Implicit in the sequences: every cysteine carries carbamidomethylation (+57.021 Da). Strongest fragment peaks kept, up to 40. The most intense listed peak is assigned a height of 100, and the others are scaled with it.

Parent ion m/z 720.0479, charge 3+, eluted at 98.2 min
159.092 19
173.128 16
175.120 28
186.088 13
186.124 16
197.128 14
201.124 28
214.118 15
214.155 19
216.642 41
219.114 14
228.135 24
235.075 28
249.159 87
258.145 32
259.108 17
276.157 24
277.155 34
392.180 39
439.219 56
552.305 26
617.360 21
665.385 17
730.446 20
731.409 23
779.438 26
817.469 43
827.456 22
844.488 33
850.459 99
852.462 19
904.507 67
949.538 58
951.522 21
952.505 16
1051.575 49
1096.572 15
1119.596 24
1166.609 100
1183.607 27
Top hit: QIKPYTLMSM(ox)VANLLYEK (confidence 0.98)
Calculated monoisotopic mass: 2157.1214 Da; Mass error: +0.2 ppm; Matched intensity: 37%; Bonds covered: 11 of 17; Protein's organism: Homo sapiens
Peak annotations: 214.155 a2+, 258.145 y2-H2O+, 276.157 y2+, 439.219 y3+, 552.305 y4+, 665.385 y5+, 731.409 b6+, 779.438 y6+, 827.456 b7-NH3+, 844.488 b7+, 850.459 y7+, 949.538 y8+, 1096.572 y9+, 1183.607 y10+

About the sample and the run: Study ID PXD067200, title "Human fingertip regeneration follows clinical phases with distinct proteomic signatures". The sample comes from Homo sapiens. Human fingertip amputations were treated with a silicone finger cap with a reservoir from which wound fluid was collected at regular intervals during regeneration. Wound fluid proteomes were profiled by gel-based LC-MS/MS to characterize four clinically defined regeneration phases (coagulation, hypergranulation, proliferation, epithelialization). Each wound fluid sample was separated on a gel and cut into several regions that were measured separately. The sample: material: wound fluid; clinical group: fingertip amputation wound; treatment: silicone finger cap. The protease used was trypsin. Instrument used: Q Exactive HF.